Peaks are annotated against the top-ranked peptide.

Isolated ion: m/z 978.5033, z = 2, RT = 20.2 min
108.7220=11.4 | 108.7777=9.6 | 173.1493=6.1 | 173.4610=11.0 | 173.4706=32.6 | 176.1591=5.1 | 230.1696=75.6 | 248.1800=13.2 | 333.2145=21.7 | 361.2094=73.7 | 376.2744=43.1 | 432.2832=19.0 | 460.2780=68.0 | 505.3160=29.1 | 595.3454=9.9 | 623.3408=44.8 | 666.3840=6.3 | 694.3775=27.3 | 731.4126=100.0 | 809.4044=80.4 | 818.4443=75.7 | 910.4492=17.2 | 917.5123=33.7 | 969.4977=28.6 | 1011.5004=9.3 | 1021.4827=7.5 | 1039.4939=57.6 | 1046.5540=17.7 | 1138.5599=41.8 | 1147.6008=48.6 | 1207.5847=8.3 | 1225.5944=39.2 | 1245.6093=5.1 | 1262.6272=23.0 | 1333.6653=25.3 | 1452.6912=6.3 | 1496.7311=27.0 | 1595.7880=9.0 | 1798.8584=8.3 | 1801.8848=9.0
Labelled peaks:
- tag ion, 230.1696
- a1, 333.2145
- b1, 361.2094
- y1, 376.2744
- a2, 432.2832
- b2, 460.2780
- y2, 505.3160
- a3, 595.3454
- b3, 623.3408
- a4, 666.3840
- b4, 694.3775
- y4, 731.4126
- b5, 809.4044
- y5, 818.4443
- b6, 910.4492
- y6, 917.5123
- precursor-H2O(2+), 969.4977
- a7, 1011.5004
- b7-H2O, 1021.4827
- b7, 1039.4939
- y7, 1046.5540
- b8, 1138.5599
- y8, 1147.6008
- b9-H2O, 1207.5847
- b9, 1225.5944
- y9-NH3, 1245.6093
- y9, 1262.6272
- y10, 1333.6653
- y11, 1496.7311
- y12, 1595.7880
Top hit: [TMT6plex]-MVYADTEVSPEEK[TMT6plex]
Estimated confidence: 99%
Chemical formula: C80[13C]8H140N16[15N]2O29S
Bond coverage: 11 of 12
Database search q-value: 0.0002
Protein: Zinc finger domain-containing protein (CTHT_0018200, G0S2R6)
Position in protein: 317-329
Order not fixed by the main ion series: P10-E11

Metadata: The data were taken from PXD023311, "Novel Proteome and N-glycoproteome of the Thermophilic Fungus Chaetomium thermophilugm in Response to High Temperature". The sample material stems from Thermochaetoides thermophila. Digestion enzyme: trypsin. These are HCD spectra acquired on Q Exactive Plus.